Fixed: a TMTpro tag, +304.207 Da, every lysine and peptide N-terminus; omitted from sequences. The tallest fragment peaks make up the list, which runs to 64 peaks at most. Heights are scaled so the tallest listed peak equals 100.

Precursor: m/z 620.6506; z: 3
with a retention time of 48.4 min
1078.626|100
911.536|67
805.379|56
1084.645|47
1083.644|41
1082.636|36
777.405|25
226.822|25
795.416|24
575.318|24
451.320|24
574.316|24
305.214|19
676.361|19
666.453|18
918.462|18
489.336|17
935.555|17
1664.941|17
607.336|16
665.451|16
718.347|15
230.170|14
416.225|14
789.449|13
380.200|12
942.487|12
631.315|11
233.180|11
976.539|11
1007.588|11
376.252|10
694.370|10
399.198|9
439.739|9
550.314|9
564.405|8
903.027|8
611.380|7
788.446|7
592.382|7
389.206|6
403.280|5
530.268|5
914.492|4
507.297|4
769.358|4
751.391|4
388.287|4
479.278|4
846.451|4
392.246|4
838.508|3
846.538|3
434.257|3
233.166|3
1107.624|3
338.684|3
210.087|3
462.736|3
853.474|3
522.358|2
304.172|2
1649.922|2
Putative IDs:
1. SSAGSTFISSTNPGSR, probability 0.99
Modified residues: only the fixed ones | Monoisotopic mass: 1858.9346 Da | Precursor mass error: -2.5 ppm | Intensity explained: 29% | Bond coverage: 12 of 15 | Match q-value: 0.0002 | Precursor neutral mass: 1858.930 Da | Residues whose order the peaks leave open: P13-R16
Fragment annotation:
1078.626|100 "none"
911.536|67 "none"
805.379|56 "y8"
1084.645|47 "none"
1083.644|41 "none"
1082.636|36 "none"
777.405|25 "b6-H2O"
226.822|25 "none"
795.416|24 "b6"
575.318|24 "none"
451.320|24 "none"
574.316|24 "none"
305.214|19 "tag ion"
676.361|19 "b5-H2O"
666.453|18 "none"
918.462|18 "y9"
489.336|17 "none"
935.555|17 "none"
1664.941|17 "none"
607.336|16 "b4"
665.451|16 "none"
718.347|15 "y7"
230.170|14 "none"
416.225|14 "y4"
789.449|13 "none"
380.200|12 "none"
942.487|12 "b7"
631.315|11 "y6"
233.180|11 "none"
976.539|11 "none"
1007.588|11 "none"
376.252|10 "none"
694.370|10 "b5"
399.198|9 "y4-NH3"
439.739|9 "none"
550.314|9 "b3"
564.405|8 "none"
903.027|8 "none"
611.380|7 "none"
788.446|7 "none"
592.382|7 "none"
389.206|6 "none"
403.280|5 "none"
530.268|5 "y5"
914.492|4 "a7"
507.297|4 "none"
769.358|4 "none"
751.391|4 "none"
388.287|4 "none"
479.278|4 "b2"
846.451|4 "none"
392.246|4 "b1"
838.508|3 "none"
846.538|3 "none"
434.257|3 "none"
233.166|3 "none"
1107.624|3 "none"
338.684|3 "none"
210.087|3 "none"
462.736|3 "none"
853.474|3 "none"
522.358|2 "none"
304.172|2 "none"
1649.922|2 "none"

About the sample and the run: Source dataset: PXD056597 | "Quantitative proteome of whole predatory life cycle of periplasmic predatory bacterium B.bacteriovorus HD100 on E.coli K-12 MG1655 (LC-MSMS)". Species sampled: Bdellovibrio bacteriovorus HD100. Sample conditions: strain: HD100 and K-12 MG1655; material: cell pellet; genotype: wild type; medium: Ca/HEPES buffer. The digestion used trypsin. Instrument = Orbitrap Fusion Lumos.